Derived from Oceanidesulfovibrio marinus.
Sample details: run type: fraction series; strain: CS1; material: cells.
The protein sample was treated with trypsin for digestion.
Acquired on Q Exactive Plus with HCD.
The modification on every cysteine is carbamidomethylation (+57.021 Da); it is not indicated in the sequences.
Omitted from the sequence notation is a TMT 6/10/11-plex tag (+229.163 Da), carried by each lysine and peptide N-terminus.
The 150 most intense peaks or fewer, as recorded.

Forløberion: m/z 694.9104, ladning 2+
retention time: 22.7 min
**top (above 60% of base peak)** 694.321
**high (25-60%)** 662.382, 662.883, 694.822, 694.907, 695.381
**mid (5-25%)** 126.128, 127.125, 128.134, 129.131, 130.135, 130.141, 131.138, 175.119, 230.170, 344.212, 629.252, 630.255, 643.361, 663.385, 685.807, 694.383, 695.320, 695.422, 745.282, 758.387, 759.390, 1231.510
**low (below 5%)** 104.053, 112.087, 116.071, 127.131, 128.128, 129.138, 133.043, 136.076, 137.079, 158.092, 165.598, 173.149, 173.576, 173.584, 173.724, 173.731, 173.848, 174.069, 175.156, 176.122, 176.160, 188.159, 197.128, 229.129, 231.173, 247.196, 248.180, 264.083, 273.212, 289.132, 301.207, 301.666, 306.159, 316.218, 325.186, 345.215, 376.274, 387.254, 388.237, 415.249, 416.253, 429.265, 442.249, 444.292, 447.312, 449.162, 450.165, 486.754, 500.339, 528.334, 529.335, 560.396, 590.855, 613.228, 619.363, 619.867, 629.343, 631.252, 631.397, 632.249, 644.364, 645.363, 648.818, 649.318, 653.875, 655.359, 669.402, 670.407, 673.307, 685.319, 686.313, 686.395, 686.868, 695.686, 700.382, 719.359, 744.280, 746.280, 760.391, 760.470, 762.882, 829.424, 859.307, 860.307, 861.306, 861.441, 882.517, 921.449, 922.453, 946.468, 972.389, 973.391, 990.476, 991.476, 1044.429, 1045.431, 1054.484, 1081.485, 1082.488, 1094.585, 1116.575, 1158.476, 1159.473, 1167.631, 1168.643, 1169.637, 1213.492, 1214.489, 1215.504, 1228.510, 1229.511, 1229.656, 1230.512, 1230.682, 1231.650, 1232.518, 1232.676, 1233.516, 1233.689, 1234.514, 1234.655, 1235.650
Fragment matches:
| m/z | ion |
|---|---|
| 376.274 | y1 |
| 447.312 | y2 |
| 560.396 | y3 |
| 760.470 | y5 |
| 301.207 | b1 |
| 429.265 | b2 |
| 629.343 | b4 |
| 700.382 | b5 |
| 829.424 | b6 |
| 273.212 | a1 |
| 686.395 | p-NH3++ |
| 694.907 | p++ |
| 230.170 | whole tag |
| 126.128 | reporter ion |
| 127.125 | reporter ion |
| 127.131 | reporter ion |
| 128.128 | reporter ion |
| 128.134 | reporter ion |
| 129.131 | reporter ion |
| 129.138 | reporter ion |
| 130.135 | reporter ion |
| 130.141 | reporter ion |
| 131.138 | reporter ion |
| 231.173 | whole tag 13C |
Putative peptide: AQAEAELAK
Conf.: very likely
Mods: only the fixed ones; Formula: C55[13C]8H107N13[15N]2O19; Monoisotopic mass: 1387.8077 Da; Precursor error: -1.0 ppm; Bonds covered: 7 of 8; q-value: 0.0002; Source protein: Translation initiation factor IF-2 (infB, A0A6P1ZGM7); Protein's organism: Oceanidesulfovibrio marinus
Likely also present: NAIDDYCMR, 2+, precursor 693.82. Ions: y1 175.119, y2 306.159, b2 415.249, b3 528.334, y4 629.252, b4 643.361, y5 744.280, b5 758.387, y6 859.307, b6 921.449, y7 972.389, b7 1081.485